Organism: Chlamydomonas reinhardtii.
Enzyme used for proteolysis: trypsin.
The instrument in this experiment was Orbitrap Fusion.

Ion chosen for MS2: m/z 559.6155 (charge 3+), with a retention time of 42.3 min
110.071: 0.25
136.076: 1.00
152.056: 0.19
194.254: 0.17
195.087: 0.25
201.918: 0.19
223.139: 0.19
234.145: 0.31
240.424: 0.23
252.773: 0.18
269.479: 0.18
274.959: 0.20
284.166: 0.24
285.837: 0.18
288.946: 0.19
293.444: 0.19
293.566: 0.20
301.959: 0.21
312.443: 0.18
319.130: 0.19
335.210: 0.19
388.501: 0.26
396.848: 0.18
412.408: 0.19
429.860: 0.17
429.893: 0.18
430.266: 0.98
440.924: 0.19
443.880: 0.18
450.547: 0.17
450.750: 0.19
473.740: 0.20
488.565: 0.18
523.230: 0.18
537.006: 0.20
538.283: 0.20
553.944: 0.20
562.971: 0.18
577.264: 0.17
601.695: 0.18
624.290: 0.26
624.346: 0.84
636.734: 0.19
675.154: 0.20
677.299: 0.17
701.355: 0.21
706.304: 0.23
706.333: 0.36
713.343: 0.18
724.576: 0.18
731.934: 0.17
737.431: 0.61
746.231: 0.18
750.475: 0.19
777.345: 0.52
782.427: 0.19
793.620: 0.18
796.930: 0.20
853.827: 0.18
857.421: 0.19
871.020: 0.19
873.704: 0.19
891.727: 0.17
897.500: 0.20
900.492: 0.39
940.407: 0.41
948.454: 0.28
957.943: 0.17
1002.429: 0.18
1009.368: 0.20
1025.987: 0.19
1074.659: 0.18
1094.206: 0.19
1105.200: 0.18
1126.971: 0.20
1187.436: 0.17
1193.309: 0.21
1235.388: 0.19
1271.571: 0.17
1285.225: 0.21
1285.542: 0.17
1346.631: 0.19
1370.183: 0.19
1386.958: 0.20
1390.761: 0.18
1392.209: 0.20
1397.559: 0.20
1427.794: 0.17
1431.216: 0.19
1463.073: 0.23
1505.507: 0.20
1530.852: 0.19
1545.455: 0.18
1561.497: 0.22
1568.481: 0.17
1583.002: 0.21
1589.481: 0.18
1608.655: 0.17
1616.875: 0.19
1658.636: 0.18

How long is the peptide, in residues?
Peptide length = 15 residues.

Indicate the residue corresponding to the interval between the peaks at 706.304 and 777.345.
The two peaks differ by 71.041; this matches alanine (A), residue mass 71.037.

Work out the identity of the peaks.
| m/z | ion |
|---|---|
| 110.071 | H immonium |
| 136.076 | Y immonium |
| 234.145 | y2 |
| 284.166 | y5^2 |
| 430.266 | y4 |
| 450.750 | y8^2 |
| 538.283 | p-64^3 |
| 553.944 | p-17^3 |
| 577.264 | b5 |
| 624.290 | b11^2 |
| 624.346 | y6 |
| 701.355 | y13^2 |
| 706.304 | b6 |
| 713.343 | b13-18^2 |
| 737.431 | y7 |
| 777.345 | b7 |
| 900.492 | y8 |
| 940.407 | b8 |

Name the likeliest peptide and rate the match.
M[Oxidation]KETAEAYLGHPVSK
Match confidence: almost certain

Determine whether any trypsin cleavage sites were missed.
1, on the C-terminal side of K2.

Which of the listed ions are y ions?
y2, y4, y5, y6, y7, y8 and y13.

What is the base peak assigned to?
m/z 136.076 is Y immonium: the immonium ion of tyrosine.